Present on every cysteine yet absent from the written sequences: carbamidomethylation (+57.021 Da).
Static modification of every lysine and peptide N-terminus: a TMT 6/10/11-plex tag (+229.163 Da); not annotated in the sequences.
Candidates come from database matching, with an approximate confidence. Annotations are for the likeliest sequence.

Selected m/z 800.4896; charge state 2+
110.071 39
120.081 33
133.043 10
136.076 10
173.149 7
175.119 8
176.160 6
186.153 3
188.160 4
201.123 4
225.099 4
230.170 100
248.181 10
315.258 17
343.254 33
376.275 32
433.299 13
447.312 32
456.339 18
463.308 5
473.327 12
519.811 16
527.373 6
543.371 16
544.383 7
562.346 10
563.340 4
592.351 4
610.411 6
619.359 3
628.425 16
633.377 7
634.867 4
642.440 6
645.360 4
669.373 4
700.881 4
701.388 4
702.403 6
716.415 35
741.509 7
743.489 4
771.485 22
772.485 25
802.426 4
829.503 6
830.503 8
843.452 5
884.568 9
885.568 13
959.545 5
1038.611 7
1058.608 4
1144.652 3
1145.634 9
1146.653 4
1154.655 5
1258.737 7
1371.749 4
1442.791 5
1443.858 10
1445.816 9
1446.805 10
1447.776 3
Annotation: 376.28: y1+ | 447.31: y2+ | 562.35: y3+ | 619.36: y4+ | 716.42: y5+ | 829.50: y6+ | 1144.65: y9+ | 343.25: b1+ | 456.34: b2+ | 543.37: b3+ | 642.44: b4+ | 771.49: b5+ | 884.57: b6+ | 315.26: a1+ | 743.49: a5+ | 230.17: tag ion
Possible sequences: {"IISVELPGDAK": "99%"}
Chemical formula: C67[13C]8H128N14[15N]2O21
Calculated monoisotopic mass: 1598.9649 Da
Mass error: -0.2 ppm
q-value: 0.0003
Protein: Reelin (RELN, P78509)
Protein positions: 823-833
Species: Homo sapiens

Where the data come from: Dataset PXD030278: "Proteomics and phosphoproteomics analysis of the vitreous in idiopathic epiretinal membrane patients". Species sampled: Homo sapiens. Sample details: material: vitreous humor. Digestion was done with trypsin. Data were collected with HCD fragmentation on Orbitrap Exploris 480.